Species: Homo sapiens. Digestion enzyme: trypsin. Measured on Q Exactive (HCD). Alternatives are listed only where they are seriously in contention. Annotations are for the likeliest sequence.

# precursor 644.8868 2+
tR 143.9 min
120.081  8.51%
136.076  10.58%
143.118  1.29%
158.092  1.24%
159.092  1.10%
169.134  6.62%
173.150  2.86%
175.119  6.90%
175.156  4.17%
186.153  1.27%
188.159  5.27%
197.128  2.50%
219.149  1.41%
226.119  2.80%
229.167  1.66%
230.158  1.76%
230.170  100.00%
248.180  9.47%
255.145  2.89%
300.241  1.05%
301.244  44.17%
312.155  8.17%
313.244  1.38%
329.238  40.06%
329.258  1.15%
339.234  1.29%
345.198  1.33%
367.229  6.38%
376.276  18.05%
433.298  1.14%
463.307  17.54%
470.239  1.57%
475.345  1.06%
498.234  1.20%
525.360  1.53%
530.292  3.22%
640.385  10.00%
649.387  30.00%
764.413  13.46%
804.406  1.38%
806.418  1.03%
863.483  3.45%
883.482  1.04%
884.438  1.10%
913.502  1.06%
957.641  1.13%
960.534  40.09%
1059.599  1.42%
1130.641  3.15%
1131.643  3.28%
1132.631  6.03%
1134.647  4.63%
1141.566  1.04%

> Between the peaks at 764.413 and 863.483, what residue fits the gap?
For a gap of 99.070, the match is valine (V), with residue mass 99.068.

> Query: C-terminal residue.
The residue is lysine (K).

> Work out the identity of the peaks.
159.092  imm W
169.134  int(PV-CO)
197.128  int(PV)
230.170  cleaved tag
301.244  a1
312.155  int(PVD)
329.238  b1
376.276  y1
463.307  y2
498.234  int(PVDW)
525.360  b3
640.385  b4
649.387  y3
764.413  y4
863.483  y5
913.502  b6
960.534  y6

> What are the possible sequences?
(+229.16)-VPVDWSK(+229.16)
Assignment confidence: firm
Runners-up: none